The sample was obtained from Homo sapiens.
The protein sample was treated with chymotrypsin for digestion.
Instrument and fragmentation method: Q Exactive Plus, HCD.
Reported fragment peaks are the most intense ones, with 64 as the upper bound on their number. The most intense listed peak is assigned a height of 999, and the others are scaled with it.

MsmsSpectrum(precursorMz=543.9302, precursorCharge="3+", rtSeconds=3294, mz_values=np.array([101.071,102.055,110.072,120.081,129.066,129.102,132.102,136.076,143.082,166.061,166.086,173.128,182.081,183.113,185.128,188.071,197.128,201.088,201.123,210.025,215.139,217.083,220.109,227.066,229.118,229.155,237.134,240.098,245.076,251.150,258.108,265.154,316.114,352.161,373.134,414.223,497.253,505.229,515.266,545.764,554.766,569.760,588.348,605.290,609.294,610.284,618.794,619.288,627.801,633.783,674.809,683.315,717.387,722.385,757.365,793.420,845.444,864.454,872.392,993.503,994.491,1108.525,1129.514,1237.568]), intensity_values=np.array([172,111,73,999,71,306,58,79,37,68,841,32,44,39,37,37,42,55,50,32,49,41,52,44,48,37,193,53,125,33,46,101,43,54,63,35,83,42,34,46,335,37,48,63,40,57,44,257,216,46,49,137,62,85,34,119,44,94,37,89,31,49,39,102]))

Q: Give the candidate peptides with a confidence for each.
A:
- VHDKELAAEDEQVF (confidence 0.99)

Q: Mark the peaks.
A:
101.07: imm Q
102.06: imm E
110.07: imm H
120.08: imm F
143.08: int. AA
166.09: y1
185.13: int. LA
201.09: int. AE
217.08: int. ED-28
227.07: int. ED-18
237.13: b2
240.10: int. EQ-18
245.08: int. ED
258.11: int. EQ
265.15: y2
316.11: int. AED
352.16: b3
373.13: int. DEQ
497.25: b9^2
505.23: y4-17
545.76: b10-18^2
554.77: b10^2
609.29: b5
610.28: b11-18^2
619.29: b11^2
674.81: b12-17^2
683.32: b12^2
722.39: b6
793.42: b7
864.45: b8
993.50: b9
1108.53: b10
1237.57: b11

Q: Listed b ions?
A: b2, b3, b5, b6, b7, b8, b9, b10, b11 and b12.

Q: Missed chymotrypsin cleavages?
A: 1, namely after L6.

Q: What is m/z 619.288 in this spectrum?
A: The identity of the m/z 619.288 peak is b11^2: the first 11 residues (VHDKELAAEDE), charge 2+.